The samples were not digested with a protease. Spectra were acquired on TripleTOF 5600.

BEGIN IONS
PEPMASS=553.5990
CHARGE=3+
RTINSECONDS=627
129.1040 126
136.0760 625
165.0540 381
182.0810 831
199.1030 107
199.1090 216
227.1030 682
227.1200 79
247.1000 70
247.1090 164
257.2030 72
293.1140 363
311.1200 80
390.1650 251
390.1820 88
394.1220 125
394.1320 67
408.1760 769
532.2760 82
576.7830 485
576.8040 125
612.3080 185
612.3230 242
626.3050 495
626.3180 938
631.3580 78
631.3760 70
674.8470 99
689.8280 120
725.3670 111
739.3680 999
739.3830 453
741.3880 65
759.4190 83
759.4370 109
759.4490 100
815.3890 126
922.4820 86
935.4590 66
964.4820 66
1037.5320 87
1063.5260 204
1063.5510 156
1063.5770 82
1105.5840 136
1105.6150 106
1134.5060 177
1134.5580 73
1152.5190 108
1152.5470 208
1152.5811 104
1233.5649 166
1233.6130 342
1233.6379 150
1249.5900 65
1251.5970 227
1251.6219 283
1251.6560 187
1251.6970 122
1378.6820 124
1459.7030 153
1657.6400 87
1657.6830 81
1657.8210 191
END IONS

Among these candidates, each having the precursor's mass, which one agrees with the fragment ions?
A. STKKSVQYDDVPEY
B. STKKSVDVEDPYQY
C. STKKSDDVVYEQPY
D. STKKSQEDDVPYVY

A. Matching the b and y ions to the spectrum gives 13 for A, 3 for B, 2 for C and 4 for D.

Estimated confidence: very strong
Peak annotations: 182.0810 y1, 311.1200 y2, 408.1760 y3, 631.3760 b6, 759.4370 b7, 922.4820 b8, 1037.5320 b9, 1152.5470 b10, 576.7830 b10(2+), 1251.6219 b11, 626.3180 b11(2+), 674.8470 b12(2+), 739.3680 b13(2+), 293.1140 y2-H2O, 390.1650 y3-H2O, 1134.5580 b10-H2O, 1233.6130 b11-H2O, 1459.7030 b13-H2O, 199.1090 int PE-CO, 227.1030 int PE, 394.1220 int YDD, 136.0760 imm(Y)